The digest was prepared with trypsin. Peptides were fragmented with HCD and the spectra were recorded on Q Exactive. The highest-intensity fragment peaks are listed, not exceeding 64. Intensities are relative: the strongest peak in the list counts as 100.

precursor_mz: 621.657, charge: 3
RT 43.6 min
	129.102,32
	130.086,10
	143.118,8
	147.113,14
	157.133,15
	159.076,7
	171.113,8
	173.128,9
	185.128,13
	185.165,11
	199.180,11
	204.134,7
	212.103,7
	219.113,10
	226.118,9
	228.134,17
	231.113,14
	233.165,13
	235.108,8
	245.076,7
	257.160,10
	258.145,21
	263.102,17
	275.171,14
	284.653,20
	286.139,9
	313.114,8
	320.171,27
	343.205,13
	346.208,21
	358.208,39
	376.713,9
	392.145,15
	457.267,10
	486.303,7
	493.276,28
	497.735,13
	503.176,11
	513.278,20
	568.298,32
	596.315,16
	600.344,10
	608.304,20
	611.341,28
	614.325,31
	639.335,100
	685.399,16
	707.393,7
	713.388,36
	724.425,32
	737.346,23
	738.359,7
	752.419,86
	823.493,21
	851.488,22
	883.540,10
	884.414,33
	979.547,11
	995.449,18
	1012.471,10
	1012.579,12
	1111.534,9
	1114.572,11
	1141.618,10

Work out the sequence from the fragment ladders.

The neutral mass of the precursor (m/z 621.657, 3+) is 1861.949 Da.

y series | from C-terminus | start H2O + H+ (19.018):
y1 147.113: +128.095 = K
y2 275.171: +128.058 = Q
y3 346.208: +71.037 = A
y4 493.276: +147.068 = F
y5 608.304: +115.028 = D
y6 737.346: +129.042 = E
y7 884.414: +147.068 = F
y8 1012.471: +128.057 = Q
y9 1111.534: +99.063 = V
Remainder from the last y ion to MH+: 751.42 = a gap (residues unknown)

The b series is read from the N-terminus and starts from a proton (1.007):
b? 568.298: +567.291 = a gap (residues unknown)
b? 639.335: +71.037 = A
b? 752.419: +113.084 = L/I
b? 851.488: +99.069 = V
b? 979.547: +128.059 = Q

So far the sequence reads [567.291 Da]ALVQFEDFAQK, with masses in place of the unread parts. I and L are not distinguished.

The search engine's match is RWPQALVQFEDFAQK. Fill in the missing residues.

567.291 = RWPQ (calculated 567.292)
Its calculated mass is 1861.948 Da, and the precursor gives 1861.949.

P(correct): 99%
Peak annotations: 129.102: y1-H2O, 130.086: y1-NH3, 147.113: y1, 157.133: internal AL-CO, 185.128: internal AL, 219.113: internal FA, 226.118: internal PQ, 228.134: internal VQ, 235.108: internal DF-CO, 245.076: internal ED, 257.160: y2-H2O, 258.145: y2-NH3, 263.102: internal DF, 275.171: y2, 284.653: b4++, 320.171: b5++, 346.208: y3, 376.713: b6++, 392.145: internal FED, 493.276: y4, 497.735: y8-H2O++, 568.298: b4, 608.304: y5, 611.341: a5, 639.335: b5, 724.425: a6, 737.346: y6, 752.419: b6, 823.493: a7, 851.488: b7, 884.414: y7, 979.547: b8, 995.449: y8-NH3, 1012.471: y8, 1111.534: y9